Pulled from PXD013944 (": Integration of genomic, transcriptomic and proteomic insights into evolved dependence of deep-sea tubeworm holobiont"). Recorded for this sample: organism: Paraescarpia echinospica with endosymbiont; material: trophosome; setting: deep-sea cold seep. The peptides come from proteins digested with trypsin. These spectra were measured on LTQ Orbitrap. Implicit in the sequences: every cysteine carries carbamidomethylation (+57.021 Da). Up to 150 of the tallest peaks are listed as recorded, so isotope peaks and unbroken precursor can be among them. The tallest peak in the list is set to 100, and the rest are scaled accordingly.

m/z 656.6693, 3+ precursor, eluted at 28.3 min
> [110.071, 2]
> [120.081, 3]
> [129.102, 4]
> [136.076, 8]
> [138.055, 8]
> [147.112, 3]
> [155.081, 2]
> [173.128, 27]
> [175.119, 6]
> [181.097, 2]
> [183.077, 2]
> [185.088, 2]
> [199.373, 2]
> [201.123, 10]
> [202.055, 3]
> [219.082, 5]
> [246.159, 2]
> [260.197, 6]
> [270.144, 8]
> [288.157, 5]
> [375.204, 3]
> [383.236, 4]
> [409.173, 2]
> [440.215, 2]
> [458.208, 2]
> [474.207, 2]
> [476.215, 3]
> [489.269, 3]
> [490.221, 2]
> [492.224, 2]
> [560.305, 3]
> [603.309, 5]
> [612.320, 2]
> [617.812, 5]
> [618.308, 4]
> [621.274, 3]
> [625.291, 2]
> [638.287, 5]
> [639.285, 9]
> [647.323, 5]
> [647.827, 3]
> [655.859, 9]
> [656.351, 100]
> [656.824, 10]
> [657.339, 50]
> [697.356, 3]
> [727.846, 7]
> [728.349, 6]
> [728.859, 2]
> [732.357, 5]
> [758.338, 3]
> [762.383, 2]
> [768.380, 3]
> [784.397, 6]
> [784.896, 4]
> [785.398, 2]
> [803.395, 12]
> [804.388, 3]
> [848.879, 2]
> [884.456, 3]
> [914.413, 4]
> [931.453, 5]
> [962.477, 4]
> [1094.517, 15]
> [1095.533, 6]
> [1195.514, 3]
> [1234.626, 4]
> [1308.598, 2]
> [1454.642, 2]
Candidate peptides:
1) TVSIIGYGSQGHAHANN(+0.98)LK	0.70
2) TVSIIGYGSQGHAHAN(+0.98)NLK	0.25
Measured neutral mass: 1966.986 Da
Explained peaks (top candidate): 147.112 = y1; 260.197 = y2; 489.269 = y4; 560.305 = y5; 697.356 = y6; 962.477 = y9; 617.812 = y12++; 727.846 = y14++; 784.397 = y15++; 884.456 = y17++; 201.123 = b2; 288.157 = b3; 129.102 = y1-H2O; 270.144 = b3-H2O; 383.236 = b4-H2O; 173.128 = a2; 110.071 = imm. H; 136.076 = imm. Y; 618.308 = y12++ 13C; 728.349 = y14++ 13C; 784.896 = y15++ 13C; 785.398 = y15++ 13C2